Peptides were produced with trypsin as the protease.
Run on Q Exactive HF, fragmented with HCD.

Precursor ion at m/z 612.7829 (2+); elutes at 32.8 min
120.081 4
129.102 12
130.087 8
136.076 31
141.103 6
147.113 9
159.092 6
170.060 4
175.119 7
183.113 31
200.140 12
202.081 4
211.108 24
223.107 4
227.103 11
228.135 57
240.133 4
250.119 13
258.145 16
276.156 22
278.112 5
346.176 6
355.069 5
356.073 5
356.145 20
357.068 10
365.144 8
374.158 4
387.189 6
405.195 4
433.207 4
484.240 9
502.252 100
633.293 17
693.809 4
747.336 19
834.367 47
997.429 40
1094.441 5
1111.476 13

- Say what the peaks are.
  147.113 y(1) +K
276.156 y(2) +E
405.195 y(3) +E
502.252 y(4) +P
633.293 y(5) +M
747.336 y(6) +N
834.367 y(7) +S
997.429 y(8) +Y
1111.476 y(9) +N
228.135 b(2) +LN
129.102 y(1)-H2O
130.087 y(1)-NH3
258.145 y(2)-H2O
387.189 y(3)-H2O
484.240 y(4)-H2O
1094.441 y(9)-NH3
211.108 b(2)-NH3
200.140 a(2)
202.081 int(SN)
227.103 int(PE)
250.119 int(NY-CO)
278.112 int(NY)
356.145 int(PEE)
365.144 int(NYS)
136.076 Y immonium

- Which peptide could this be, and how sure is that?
  LNYSNMPEEK, 99%

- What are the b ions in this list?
  b2.

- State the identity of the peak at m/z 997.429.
  The signal at m/z 997.429 corresponds to y(8), namely the last 8 residues (YSNMPEEK), charge 1+.

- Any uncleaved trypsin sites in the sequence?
  No.